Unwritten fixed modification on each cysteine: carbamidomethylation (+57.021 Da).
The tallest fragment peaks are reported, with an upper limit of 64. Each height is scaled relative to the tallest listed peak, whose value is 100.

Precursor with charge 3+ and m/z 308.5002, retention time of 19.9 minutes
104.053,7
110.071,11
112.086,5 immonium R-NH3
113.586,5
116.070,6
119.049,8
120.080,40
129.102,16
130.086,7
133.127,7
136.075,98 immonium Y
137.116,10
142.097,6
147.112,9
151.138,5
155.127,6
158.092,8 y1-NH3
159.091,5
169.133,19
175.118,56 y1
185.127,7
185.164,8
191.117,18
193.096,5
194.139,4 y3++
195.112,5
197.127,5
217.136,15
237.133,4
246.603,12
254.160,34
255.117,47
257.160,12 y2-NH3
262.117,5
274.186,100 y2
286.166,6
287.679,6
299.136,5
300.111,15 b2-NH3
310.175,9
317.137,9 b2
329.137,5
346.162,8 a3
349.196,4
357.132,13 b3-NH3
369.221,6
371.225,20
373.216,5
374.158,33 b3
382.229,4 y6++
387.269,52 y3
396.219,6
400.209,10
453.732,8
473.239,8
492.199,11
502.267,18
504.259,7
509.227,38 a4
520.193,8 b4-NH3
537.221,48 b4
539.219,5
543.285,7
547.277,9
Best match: CRGYLVR (99%)
Modifications: only the fixed ones; Elemental formula: C39H66N14O10S; Precursor mass error: -2.1 ppm; Backbone bonds with an ion: 6 of 6

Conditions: The biological source of the sample is Homo sapiens. Fragmentation by HCD.